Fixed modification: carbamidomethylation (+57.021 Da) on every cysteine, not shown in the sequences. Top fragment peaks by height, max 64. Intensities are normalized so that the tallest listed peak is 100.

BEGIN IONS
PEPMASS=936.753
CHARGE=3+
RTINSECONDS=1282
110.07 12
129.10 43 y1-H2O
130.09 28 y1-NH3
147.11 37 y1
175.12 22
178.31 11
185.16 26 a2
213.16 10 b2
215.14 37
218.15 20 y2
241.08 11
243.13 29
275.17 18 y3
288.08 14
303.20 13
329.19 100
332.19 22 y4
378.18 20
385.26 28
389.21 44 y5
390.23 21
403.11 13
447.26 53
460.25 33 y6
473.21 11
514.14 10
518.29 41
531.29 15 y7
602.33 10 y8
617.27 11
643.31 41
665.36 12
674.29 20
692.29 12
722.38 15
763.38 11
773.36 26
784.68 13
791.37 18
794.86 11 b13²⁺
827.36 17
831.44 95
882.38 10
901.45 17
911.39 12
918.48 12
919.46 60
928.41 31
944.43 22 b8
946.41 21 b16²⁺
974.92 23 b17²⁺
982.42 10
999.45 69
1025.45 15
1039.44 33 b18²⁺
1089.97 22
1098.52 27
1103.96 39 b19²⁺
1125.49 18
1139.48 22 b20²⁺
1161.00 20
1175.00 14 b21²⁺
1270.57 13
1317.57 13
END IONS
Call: LVEDERSDREETESSEGEEAAAGGGAK 0.99
Modifications: none
Calculated monoisotopic mass: 2807.2329 Da
Cleavages seen: 14 of 26
Order taken from the database: L1-V2, E3-D8, R9-E13, S14-E16

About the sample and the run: This one is from Homo sapiens. Experimental condition: strain: HEK293T; material: cells; genotype: overexpression of Flag-tagged Amuc_2172; treatment: bait: Flag-Amuc_2172; extract: anti-Flag immunoprecipitation. Protein cleavage by trypsin. Mass spectrometer: Orbitrap Fusion Lumos. Fragmentation method: HCD.